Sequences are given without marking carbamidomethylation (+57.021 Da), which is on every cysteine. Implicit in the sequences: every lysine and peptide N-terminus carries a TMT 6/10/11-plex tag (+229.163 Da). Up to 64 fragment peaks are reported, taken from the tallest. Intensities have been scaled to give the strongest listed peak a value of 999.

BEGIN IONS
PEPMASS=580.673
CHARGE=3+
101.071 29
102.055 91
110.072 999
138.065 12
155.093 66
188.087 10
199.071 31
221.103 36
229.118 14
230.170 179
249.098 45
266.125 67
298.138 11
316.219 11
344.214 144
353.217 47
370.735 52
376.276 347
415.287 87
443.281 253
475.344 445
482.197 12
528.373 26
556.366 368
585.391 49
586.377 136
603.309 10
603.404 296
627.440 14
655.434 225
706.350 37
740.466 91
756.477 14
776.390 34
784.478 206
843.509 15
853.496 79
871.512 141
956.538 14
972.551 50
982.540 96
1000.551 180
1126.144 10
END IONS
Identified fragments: Q immonium at 101.071; E immonium at 102.055; H immonium at 110.072; internal VE at 229.118; tag ion at 230.170; internal HQ at 266.125; a1 at 316.219; b1 at 344.214; y4^2+ at 370.735; y1 at 376.276; a2 at 415.287; b2 at 443.281; y2 at 475.344; internal SEHQ at 482.197; a3 at 528.373; b3 at 556.366; y3-H2O at 585.391; y3-NH3 at 586.377; y3 at 603.404; a4 at 627.440; b4 at 655.434; y4 at 740.466; b5 at 784.478; b6-H2O at 853.496; b6 at 871.512; y6 at 956.538; a7 at 972.551; b7-H2O at 982.540; b7 at 1000.551
Call: NVLVESEHQVK [very strong, 99%]
Modifications: only the fixed ones
Calculated monoisotopic mass: 1738.9983 Da
Explained intensity: 93%
Bond coverage: 10 of 10
Species: Homo sapiens
Observed mass: 1738.997 Da
Order taken from the database: none

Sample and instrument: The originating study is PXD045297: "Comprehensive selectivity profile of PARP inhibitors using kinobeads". Organism: Homo sapiens. The sample: material: lysate mix of HEK293, K-562, HepG2 cells and placenta; method: kinobeads pull-down, TMT labelled. Cleaved with trypsin.